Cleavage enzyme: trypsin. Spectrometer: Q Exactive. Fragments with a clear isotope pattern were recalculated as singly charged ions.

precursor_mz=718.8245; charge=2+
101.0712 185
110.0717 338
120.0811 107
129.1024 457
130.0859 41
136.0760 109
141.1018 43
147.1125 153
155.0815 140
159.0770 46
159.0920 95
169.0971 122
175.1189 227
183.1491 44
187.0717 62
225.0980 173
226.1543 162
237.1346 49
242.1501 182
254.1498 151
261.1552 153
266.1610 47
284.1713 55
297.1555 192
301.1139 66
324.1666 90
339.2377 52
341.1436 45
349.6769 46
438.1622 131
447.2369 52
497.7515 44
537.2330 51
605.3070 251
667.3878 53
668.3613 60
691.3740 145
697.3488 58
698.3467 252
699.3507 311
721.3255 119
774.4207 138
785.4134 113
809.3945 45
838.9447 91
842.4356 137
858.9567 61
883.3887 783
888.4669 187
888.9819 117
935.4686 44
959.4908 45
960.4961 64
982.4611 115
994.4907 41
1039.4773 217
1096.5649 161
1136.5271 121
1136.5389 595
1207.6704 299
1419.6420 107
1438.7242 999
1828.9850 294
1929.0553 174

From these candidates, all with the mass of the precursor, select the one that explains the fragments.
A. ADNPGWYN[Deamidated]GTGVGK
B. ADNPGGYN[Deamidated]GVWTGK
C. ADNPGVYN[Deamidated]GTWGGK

ADNPGVYN[Deamidated]GTWGGK, listed as C. b and y ions matched: 6 for A, 6 for B and 10 for C.

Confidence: confident
Peak labels: 129.1024 y1-H2O, 130.0859 y1-NH3, 136.0760 immonium Y, 147.1125 y1, 159.0770 a2, 159.0920 immonium W, 187.0717 b2, 254.1498 internal-PGV, 261.1552 y3, 301.1139 b3, 438.1622 b5-NH3, 447.2369 y4, 537.2330 b6-NH3, 605.3070 y6, 883.3887 y8, 982.4611 y9, 1039.4773 y10, 1136.5389 y11